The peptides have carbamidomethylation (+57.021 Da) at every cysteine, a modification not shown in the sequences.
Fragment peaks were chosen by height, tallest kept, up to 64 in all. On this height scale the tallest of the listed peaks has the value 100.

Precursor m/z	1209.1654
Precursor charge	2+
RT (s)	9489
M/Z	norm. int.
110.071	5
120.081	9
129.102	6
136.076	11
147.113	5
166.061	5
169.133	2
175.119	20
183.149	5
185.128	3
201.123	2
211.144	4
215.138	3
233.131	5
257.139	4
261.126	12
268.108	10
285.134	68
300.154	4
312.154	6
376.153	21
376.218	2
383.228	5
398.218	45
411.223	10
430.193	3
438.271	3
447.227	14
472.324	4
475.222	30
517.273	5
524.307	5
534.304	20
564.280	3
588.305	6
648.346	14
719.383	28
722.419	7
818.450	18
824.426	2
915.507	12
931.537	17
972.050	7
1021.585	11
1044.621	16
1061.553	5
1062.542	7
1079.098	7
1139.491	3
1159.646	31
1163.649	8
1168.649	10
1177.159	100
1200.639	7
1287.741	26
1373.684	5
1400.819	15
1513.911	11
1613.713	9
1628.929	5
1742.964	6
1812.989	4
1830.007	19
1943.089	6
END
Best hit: M(ox)LDVISNDLLKDILVANPYVR [0.99]
Monoisotopic mass: 2416.3036 Da; Share of listed intensity explained: 68%; Cleavages seen: 17 of 20; Residues the ladder does not order: M1-L2, P18-V20
Fragment assignments: immonium Y at 136.08, y1 at 175.12, internal IS at 201.12, a2 at 233.13, b2 at 261.13, b3-CH4SO at 312.15, b3 at 376.15, b4-CH4SO at 411.22, internal ISND at 430.19, a4 at 447.23, b4 at 475.22, y4-NH3 at 517.27, b5-CH4SO at 524.31, y4 at 534.30, b5 at 588.31, y5 at 648.35, y6 at 719.38, y7 at 818.45, y16²⁺ at 915.51, y8 at 931.54, y17²⁺ at 972.05, y18²⁺ at 1021.59, y9 at 1044.62, y19²⁺ at 1079.10, y10 at 1159.65, precursor-CH4SO²⁺ at 1177.16, precursor-NH3²⁺ at 1200.64, y11 at 1287.74, b12 at 1373.68, y12 at 1400.82, y13 at 1513.91, y14 at 1628.93, y15 at 1742.96, y16-NH3 at 1812.99, y16 at 1830.01, y17 at 1943.09

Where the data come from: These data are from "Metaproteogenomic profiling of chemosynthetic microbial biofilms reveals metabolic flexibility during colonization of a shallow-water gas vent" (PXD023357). Sample details: organism: microbial mat metagenome (Epsilon- and Gammaproteobacteria); material: filamentous microbial biofilm; setting: shallow-water marine gas vent, about 3 m depth; extract: total protein, Laemmli buffer and urea, in-gel trypsin digest; method: label-free nanoLC-MS/MS, C18, Q Exactive HF, data-dependent acquisition. Peptides were generated by digestion with trypsin.